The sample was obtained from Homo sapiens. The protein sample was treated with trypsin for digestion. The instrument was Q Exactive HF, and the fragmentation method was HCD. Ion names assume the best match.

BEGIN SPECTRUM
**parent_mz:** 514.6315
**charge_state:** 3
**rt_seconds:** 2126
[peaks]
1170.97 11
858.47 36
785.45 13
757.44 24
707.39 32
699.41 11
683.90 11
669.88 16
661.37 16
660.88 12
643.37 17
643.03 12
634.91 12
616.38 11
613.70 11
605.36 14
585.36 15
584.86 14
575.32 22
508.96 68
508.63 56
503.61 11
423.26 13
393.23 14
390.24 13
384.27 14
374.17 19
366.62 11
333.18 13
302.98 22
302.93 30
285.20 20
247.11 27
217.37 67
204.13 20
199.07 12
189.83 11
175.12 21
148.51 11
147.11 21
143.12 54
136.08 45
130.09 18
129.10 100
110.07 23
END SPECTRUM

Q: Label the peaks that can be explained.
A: 147.11 is y1 +K, 204.13 is y2 +G, 333.18 is y3 +E, 575.32 is y5 +NK, 785.45 is y7 +PL, 393.23 is y7++, 584.86 is y10++ +VRK, 390.24 is y10+++, 423.26 is y11+++ +V, 374.17 is b3 +[Gln->pyro-Glu]-QYV, 757.44 is b6 +VRK, 605.36 is b10++, 669.88 is b11++ +E, 129.10 is y1-H2O, 130.09 is y1-NH3, 660.88 is b11-H2O++, 661.37 is b11-NH3++, 247.11 is a2, 508.63 is prec-H2O+++, 508.96 is prec-NH3+++, 285.20 is internal RK, 384.27 is internal VRK, 136.08 is imm(Y), 585.36 is y10++ iso1

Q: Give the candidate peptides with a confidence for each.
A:
* [Gln->pyro-Glu]-QYVVRKPLNKEGK, confident